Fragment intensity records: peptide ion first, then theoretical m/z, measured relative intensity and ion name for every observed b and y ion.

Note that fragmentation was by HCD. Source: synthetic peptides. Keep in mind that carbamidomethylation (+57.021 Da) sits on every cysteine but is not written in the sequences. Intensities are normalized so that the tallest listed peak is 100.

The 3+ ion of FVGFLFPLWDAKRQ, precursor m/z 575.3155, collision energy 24
<147.076, 1> <y1>
<247.144, 16> <b2>
<251.658, 1> <y4(2+)>
<303.178, 1> <y2>
<304.166, 4> <b3>
<402.212, 1> <y6(2+)>
<431.272, 1> <y3>
<451.234, 1> <b4>
<458.754, 1> <y7(2+)>
<502.310, 1> <y4>
<507.280, 9> <y8(2+)>
<564.318, 1> <b5>
<580.814, 12> <y9(2+)>
<617.337, 1> <y5>
<637.356, 12> <y10(2+)>
<710.890, 5> <y11(2+)>
<711.384, 4> <b12(2+)>
<711.386, 4> <b6>
<739.401, 100> <y12(2+)>
<788.935, 6> <y13(2+)>
<789.435, 5> <b13(2+)>
<803.416, 1> <y6>
<916.500, 1> <y7>
<921.523, 1> <b8>
<1013.553, 7> <y8>
<1160.621, 1> <y9>
<1273.705, 1> <y10>

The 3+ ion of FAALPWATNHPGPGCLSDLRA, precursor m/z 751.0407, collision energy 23
<219.113, 12> <b2>
<246.156, 1> <y2>
<290.150, 41> <b3>
<359.240, 8> <y3>
<403.234, 10> <b4>
<474.267, 1> <y4>
<494.748, 1> <y9(2+)>
<500.287, 1> <b5>
<561.299, 1> <y5>
<571.785, 4> <y11(2+)>
<640.314, 1> <y12(2+)>
<674.383, 1> <y6>
<686.366, 1> <b6>
<697.336, 1> <y13(2+)>
<747.860, 3> <y14(2+)>
<757.403, 1> <b7>
<783.378, 5> <y15(2+)>
<834.414, 1> <y7>
<876.418, 5> <y16(2+)>
<889.428, 1> <b17(2+)>
<891.435, 1> <y8>
<924.944, 100> <y17(2+)>
<946.941, 1> <b18(2+)>
<972.494, 1> <b9>
<981.486, 4> <y18(2+)>
<988.488, 1> <y9>
<1017.005, 9> <y19(2+)>
<1045.510, 1> <y10>
<1052.523, 2> <y20(2+)>
<1109.553, 1> <b10>
<1142.562, 6> <y11>
<1279.621, 1> <y12>
<1393.664, 1> <y13>
<1494.712, 1> <y14>

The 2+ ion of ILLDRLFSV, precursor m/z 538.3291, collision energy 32
<118.086, 4> <y1>
<205.118, 11> <y2>
<227.175, 19> <b2>
<306.197, 1> <b5(2+)>
<352.187, 1> <y3>
<611.388, 4> <b5>
<621.372, 6> <y5>
<724.472, 5> <b6>
<736.399, 17> <y6>
<849.483, 100> <y7>
<871.540, 11> <b7>
<958.572, 4> <b8>
<962.567, 29> <y8>